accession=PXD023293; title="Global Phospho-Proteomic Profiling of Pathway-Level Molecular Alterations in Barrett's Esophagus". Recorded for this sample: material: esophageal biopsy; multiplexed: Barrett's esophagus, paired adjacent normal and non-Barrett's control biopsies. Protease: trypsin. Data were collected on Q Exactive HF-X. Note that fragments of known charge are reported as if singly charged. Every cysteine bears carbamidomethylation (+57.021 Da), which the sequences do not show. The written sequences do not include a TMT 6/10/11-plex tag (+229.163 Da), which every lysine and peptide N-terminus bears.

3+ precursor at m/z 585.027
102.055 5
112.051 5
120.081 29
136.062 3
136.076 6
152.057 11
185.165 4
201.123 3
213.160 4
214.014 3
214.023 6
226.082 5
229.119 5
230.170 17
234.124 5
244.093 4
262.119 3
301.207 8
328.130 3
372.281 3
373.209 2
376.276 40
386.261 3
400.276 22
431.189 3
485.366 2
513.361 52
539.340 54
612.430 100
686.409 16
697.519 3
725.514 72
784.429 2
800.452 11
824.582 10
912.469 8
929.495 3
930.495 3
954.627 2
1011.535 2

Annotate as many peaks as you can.
376.276	y1
539.340	y2
686.409	y3
800.452	y4
929.495	y5
301.207	b1
400.276	b2
513.361	b3
612.430	b4
725.514	b5
824.582	b6
912.469	y5-NH3
1011.535	y6-NH3
372.281	a2
485.366	a3
697.519	a5
185.165	internal VI-CO
201.123	internal VE-CO
213.160	internal VI
226.082	internal EN-H2O
229.119	internal VE
234.124	internal NF-CO
244.093	internal EN
262.119	internal NF
102.055	imm(E)
120.081	imm(F)
136.076	imm(Y)
230.170	tag ion

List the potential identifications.
* AVIVLVENFYK 99%

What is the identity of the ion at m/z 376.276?
That peak, m/z 376.276, is y1: the last residue (K), charge 1+.

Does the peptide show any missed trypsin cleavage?
No site was missed.

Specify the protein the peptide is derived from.
Protein S100-A16 (S100A16, Q96FQ6), residues 11 to 21.